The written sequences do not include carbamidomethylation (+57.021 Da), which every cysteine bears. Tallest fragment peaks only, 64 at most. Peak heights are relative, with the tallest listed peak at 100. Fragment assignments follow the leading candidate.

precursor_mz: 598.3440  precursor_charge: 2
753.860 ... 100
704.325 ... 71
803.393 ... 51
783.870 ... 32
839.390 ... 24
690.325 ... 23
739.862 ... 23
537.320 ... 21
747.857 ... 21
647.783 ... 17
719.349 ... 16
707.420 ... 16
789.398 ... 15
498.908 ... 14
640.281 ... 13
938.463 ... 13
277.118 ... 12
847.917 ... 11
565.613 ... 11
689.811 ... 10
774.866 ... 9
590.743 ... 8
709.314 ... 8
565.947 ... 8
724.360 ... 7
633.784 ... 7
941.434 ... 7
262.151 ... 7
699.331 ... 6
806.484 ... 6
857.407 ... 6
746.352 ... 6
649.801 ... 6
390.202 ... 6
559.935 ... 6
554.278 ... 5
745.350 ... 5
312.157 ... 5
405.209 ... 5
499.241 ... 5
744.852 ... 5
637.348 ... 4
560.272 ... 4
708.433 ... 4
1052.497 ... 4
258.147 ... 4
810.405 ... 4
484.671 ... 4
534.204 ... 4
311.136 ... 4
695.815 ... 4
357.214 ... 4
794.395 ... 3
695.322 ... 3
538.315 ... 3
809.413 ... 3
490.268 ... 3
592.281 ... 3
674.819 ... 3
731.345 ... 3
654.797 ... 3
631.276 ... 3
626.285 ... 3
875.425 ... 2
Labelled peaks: 707.420 (y7) | 806.484 (y8) | 277.118 (b2) | 390.202 (b3)
Call: FELVGIPPAPR (90%)
Formula: C57H90N14O14
Calculated mass: 1194.6761 Da
Precursor mass error: -2.2 ppm
Intensity explained: 6%
Backbone bonds with an ion: 3 of 10
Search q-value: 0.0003
From protein: Chaperone protein DnaK (dnaK, P95334)
Residues: 456-466
Neutral mass: 1194.673 Da
Order taken from the database: F1-E2, G5-R11

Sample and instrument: The sample under study is from Myxococcus xanthus DK 1622. Conditions of this sample: strain: DK1622 background; material: cells. Digestion of the proteins employed trypsin. Spectra from Orbitrap Exploris 480, fragmentation method HCD.